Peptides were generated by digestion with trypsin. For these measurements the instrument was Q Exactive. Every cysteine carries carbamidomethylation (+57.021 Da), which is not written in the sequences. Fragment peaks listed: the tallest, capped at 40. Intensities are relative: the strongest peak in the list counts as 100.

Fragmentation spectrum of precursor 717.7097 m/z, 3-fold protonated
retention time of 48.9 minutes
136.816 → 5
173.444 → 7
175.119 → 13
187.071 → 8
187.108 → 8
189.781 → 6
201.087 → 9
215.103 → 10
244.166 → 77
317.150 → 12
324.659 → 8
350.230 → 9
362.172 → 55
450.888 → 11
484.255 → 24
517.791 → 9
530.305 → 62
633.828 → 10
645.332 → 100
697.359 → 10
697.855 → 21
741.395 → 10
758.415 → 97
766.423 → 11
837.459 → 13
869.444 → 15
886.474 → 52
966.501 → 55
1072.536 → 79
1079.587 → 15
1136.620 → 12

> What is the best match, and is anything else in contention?
KKHADSVAELGEQIDNLQR
How sure: 0.99

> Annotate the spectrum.
645.332 = y5, 758.415 = y6, 1072.536 = y9, 530.305 = y4, 966.501 = b9, 886.474 = y7, 1079.587 = b10, 869.444 = y7-NH3, 175.119 = y1, 837.459 = b8, 766.423 = b7, 697.359 = b13++, 741.395 = y6-NH3, 201.087 = internal AE, 187.108 = internal SV, 187.071 = internal AD

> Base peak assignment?
At m/z 645.332: y5, corresponding to the last 5 residues (DNLQR), charge 1+.

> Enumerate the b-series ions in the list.
b7, b8, b9, b10 and b13.

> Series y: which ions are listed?
y1, y4, y5, y6, y7 and y9.

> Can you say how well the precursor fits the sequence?
Taking 717.7099 as the calculated m/z, the error equals -0.3 ppm.